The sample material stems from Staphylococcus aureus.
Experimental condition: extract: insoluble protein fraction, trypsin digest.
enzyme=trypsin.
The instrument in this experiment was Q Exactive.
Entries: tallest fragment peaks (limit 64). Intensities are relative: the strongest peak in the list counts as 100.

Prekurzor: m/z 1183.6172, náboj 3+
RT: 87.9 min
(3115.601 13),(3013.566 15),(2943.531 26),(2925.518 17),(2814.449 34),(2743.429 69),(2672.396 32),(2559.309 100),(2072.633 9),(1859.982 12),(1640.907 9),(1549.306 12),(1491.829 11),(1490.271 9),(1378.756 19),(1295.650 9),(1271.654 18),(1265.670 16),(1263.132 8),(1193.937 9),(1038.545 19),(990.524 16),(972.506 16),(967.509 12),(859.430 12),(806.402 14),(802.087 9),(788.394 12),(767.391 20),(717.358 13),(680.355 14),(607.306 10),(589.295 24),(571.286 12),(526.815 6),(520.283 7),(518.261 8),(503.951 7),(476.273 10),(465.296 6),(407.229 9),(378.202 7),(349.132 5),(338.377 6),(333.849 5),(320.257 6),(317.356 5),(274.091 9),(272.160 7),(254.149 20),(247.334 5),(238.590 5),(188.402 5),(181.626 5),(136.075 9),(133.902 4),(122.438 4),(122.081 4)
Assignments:
m/z 476.273: y4
m/z 680.355: y6
m/z 767.391: y7
m/z 967.509: y9
m/z 1038.545: y10
m/z 1265.670: y12
m/z 1378.756: y13
m/z 1491.829: y14
m/z 1859.982: y18
m/z 2559.309: y24
m/z 2672.396: y25
m/z 2743.429: y26
m/z 2814.449: y27
m/z 3013.566: y29
m/z 272.160: b3
m/z 607.306: b6
m/z 806.402: b8
m/z 990.524: b10
m/z 1271.654: y24-NH3(2+)
m/z 2925.518: y28-NH3
m/z 1549.306: y30-NH3(2+)
m/z 254.149: b3-H2O
m/z 518.261: b5-H2O
m/z 589.295: b6-H2O
m/z 717.358: b7-H2O
m/z 788.394: b8-H2O
m/z 859.430: b9-H2O
m/z 972.506: b10-H2O
m/z 378.202: TLY internal
m/z 136.075: imm. Y
Peptide matches:
1) GTLYTAQAALPTMLEQSSGHLINIASISGFEVTK, strong, 90%
Mods: none; Molecular formula: C157H254N40O51S; Precursor mass error: +1.8 ppm; Matched intensity: 74%; Bonds covered: 16 of 33; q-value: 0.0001; Source protein: Uncharacterized oxidoreductase SAV2478 (SAV2478, Q99RF5); Residues: 115-148; Precursor neutral mass: 3547.830 Da; Stretches of unproven order: G1-L3, Y4-T5, P11-Q16, S17-H20, N23-I24, S26-I27, G29-F30, E31-K34